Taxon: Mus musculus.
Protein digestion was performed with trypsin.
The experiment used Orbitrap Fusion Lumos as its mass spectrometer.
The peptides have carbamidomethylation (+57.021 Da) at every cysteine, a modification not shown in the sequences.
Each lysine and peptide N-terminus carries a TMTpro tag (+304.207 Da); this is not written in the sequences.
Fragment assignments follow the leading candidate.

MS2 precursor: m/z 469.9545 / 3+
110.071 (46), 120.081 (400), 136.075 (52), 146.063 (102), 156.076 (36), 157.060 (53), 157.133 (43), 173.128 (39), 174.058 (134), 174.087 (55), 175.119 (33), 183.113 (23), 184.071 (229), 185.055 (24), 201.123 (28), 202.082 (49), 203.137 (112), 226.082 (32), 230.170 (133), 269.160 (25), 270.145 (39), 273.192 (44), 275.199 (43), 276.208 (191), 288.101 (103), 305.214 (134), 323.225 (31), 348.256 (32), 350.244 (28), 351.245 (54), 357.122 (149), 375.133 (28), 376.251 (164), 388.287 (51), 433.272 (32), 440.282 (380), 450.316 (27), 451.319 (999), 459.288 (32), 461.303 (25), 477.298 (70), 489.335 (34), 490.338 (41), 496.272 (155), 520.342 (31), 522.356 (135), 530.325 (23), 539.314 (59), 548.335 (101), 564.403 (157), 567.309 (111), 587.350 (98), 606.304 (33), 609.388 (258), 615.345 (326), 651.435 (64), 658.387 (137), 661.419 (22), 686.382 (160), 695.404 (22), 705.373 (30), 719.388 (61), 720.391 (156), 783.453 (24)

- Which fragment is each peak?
  120.081 (immonium F), 136.075 (immonium Y), 305.214 (intact tag), 451.319 (y(1)), 522.356 (y(2)), 587.350 (a(2)), 609.388 (y(3)), 615.345 (b(2)), 658.387 (a(3)), 686.382 (b(3))

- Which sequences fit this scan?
  FYALSAK
ID confidence: very likely

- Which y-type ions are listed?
  y1, y2 and y3.